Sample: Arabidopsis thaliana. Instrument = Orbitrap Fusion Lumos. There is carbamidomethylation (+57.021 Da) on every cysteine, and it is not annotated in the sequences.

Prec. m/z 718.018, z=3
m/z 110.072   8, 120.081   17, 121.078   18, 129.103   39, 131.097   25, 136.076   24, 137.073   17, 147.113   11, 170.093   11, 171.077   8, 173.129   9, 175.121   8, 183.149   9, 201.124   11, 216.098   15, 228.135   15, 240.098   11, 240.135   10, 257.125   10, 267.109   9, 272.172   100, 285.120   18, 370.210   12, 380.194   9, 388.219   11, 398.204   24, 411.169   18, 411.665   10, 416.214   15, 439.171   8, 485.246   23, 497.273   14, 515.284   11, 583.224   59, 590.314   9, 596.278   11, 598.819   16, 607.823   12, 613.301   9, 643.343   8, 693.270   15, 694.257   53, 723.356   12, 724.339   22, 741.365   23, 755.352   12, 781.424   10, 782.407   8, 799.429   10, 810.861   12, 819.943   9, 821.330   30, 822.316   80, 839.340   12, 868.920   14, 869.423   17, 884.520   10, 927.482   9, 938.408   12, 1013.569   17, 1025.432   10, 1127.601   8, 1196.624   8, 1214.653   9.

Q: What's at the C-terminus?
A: Arginine, symbol R.

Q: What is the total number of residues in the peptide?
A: Number of residues: 20.

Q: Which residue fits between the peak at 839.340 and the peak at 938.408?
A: Gap: 99.068 | Match: valine (V) | Residue mass: 99.068

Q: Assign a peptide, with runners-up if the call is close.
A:
* GGTSLVQKLENSVQQGSS[+79.9663]PR	0.98

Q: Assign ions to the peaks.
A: SL-CO internal = 173.129 | y1 = 175.121 | SL internal = 201.124 | b3 = 216.098 | VQ internal = 228.135 | QQ internal = 257.125 | y2 = 272.172 | b4-H2O = 285.120 | a5 = 388.219 | b5-H2O = 398.204 | y7-H2O(2+) = 411.169 | y7-NH3(2+) = 411.665 | b5 = 416.214 | y3 = 439.171 | y5-H3PO4 = 485.246 | b6-H2O = 497.273 | b6 = 515.284 | y5 = 583.224 | b12-H2O(2+) = 598.819 | b12(2+) = 607.823 | y6-H3PO4 = 613.301 | b7 = 643.343 | y6-H2O = 693.270 | y6-NH3 = 694.257 | y7-H3PO4 = 741.365 | y13(2+) = 755.352 | y15-H3PO4(2+) = 819.943 | y7-H2O = 821.330 | y7-NH3 = 822.316 | y7 = 839.340 | y15(2+) = 868.920 | y15(2+) iso1 = 869.423 | b9 = 884.520 | y8 = 938.408 | b10 = 1013.569 | y9 = 1025.432 | b11 = 1127.601 | b12-H2O = 1196.624 | b12 = 1214.653

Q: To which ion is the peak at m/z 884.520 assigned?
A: The ion observed at m/z 884.520 is b9. It represents the first 9 residues (GGTSLVQKL), charge 1+.

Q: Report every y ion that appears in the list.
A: y1, y2, y3, y5, y7, y8, y9, y13 and y15.